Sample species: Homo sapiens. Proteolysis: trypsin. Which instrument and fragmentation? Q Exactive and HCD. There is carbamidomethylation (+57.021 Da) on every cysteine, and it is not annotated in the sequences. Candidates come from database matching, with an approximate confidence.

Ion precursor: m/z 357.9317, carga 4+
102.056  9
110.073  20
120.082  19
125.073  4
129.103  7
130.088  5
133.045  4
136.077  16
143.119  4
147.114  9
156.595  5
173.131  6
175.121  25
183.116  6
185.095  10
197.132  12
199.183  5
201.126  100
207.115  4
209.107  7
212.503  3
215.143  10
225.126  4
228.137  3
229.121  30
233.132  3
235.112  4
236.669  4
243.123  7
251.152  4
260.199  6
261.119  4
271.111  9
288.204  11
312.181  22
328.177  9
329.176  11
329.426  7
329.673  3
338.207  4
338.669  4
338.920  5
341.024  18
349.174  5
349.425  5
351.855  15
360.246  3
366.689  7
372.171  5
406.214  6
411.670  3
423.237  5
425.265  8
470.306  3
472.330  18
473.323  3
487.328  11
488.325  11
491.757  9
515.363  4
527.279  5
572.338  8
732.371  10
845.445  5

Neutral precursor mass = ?
1427.698 Da, found by subtracting 1.00728 from the m/z and multiplying the difference by 4.

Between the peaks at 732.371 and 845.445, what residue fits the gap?
Peak-to-peak difference 113.074; matches leucine or isoleucine (L/I), residue mass 113.084.

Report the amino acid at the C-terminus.
Arginine, symbol R.

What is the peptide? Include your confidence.
- DPYAHICFLHR (secure, 99%)

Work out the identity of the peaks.
110.073,H immonium
120.082,F immonium
133.045,C(cam) immonium
136.077,Y immonium
156.595,y2++
175.121,y1+
185.095,a2+
312.181,y2+
328.177,y7+++
329.176,y10++++
329.426,y10++++ 13C
329.673,y10++++ 13C2
349.174,b6++
351.855,y8+++
366.689,y5++
372.171,int(YAH)
406.214,y9+++
423.237,y6++
425.265,y3+
491.757,y7++
527.279,y8++
572.338,y4+
732.371,y5+
845.445,y6+